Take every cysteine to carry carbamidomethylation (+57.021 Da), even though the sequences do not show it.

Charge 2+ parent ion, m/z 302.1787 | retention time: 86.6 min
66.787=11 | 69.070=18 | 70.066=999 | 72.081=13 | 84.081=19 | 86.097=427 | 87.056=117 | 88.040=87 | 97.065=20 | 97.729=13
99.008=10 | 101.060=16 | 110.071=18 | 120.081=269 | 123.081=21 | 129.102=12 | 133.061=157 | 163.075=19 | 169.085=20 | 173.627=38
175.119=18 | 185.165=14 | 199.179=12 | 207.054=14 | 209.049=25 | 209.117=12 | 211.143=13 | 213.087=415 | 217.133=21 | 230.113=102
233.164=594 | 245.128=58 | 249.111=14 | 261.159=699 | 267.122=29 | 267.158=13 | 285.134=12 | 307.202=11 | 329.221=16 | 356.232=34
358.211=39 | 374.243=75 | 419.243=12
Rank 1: SAAIGGK
ID confidence: 0.35
Other possibilities: none of these (prob. 0.65)
Labelled peaks: y3 (261.16); y4 (374.24); b3 (230.11); y1-H2O (129.10); K-NH3 immonium (84.08); L/I immonium (86.10)

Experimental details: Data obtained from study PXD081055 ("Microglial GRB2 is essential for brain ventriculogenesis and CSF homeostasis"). The biological source of the sample is Mus musculus. Sample details: material: whole brain; genotype: wild type (Grb2 fl/fl control). Protein cleavage by trypsin. The measurements used Q Exactive Plus as the mass spectrometer and HCD for fragmentation.